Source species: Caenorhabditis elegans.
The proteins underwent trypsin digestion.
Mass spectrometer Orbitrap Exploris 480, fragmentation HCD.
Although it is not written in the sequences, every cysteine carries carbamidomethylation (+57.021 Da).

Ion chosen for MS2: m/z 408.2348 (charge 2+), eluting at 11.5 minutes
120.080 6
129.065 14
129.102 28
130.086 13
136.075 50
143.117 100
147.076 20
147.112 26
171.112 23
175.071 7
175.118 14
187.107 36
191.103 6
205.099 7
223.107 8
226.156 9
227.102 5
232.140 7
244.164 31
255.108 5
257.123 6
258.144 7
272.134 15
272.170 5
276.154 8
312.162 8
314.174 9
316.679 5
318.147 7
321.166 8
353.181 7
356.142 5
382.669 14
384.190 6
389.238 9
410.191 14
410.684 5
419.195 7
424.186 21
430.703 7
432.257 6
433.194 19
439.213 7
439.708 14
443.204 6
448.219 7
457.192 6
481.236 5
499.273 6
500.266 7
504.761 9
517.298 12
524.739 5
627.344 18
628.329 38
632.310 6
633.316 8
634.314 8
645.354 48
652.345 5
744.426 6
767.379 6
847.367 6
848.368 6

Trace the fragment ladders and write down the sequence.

The uncharged mass of the precursor at m/z 408.2348 (2+) is 814.455 Da.

From the C-terminus, the y series, with water plus one proton (19.018) as its origin:
y1 147.112: +128.094 = K
y2 276.154: +129.042 = E
y3 389.238: +113.084 = L/I
y4 517.298: +128.060 = Q
y5 645.354: +128.056 = Q
y6 744.426: +99.072 = V
Step from the final y ion to the whole peptide (MH+): 71.04 = A

The match is AVQQLEK (calculated mass 814.455 Da). Note that the steps do not separate L from I.

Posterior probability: 99%
Peak assignments:
y1: 147.112
y2: 276.154
y3: 389.238
y4: 517.298
y5: 645.354
y6: 744.426
b2: 171.112
y1-18: 129.102
y1-17: 130.086
y2-18: 258.144
y4-17: 500.266
y5-18: 627.344
y5-17: 628.329
y5-18^2+: 314.174
a2: 143.117